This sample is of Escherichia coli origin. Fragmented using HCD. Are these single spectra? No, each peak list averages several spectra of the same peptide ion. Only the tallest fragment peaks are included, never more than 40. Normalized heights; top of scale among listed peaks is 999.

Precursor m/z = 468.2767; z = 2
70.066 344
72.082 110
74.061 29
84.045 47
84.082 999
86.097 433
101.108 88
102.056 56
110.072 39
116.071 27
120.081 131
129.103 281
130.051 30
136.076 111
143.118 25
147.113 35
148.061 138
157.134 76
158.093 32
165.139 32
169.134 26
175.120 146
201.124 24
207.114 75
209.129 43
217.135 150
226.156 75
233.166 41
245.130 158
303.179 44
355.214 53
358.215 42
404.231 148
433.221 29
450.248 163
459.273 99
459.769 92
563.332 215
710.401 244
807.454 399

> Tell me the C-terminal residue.
That is arginine (R).

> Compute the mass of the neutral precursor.
By the relation M = (m/z − 1.00728) × 2, M is 934.539 Da.

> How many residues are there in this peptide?
Peptide length = 8 residues.

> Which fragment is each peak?
* 70.066 = P immonium
* 84.082 = K-NH3 immonium
* 86.097 = L/I immonium
* 101.108 = a1
* 120.081 = F immonium
* 158.093 = y1-NH3
* 175.120 = y1
* 209.129 = b2-NH3
* 217.135 = PF-CO internal
* 226.156 = b2
* 245.130 = PF internal
* 303.179 = y3
* 355.214 = b3-H2O
* 358.215 = PFI internal
* 404.231 = y7++
* 433.221 = y4-NH3
* 450.248 = y4
* 459.273 = prec-H2O++
* 459.769 = prec-NH3++
* 563.332 = y5
* 710.401 = y6
* 807.454 = y7

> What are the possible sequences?
* KPFIFGAR - 0.99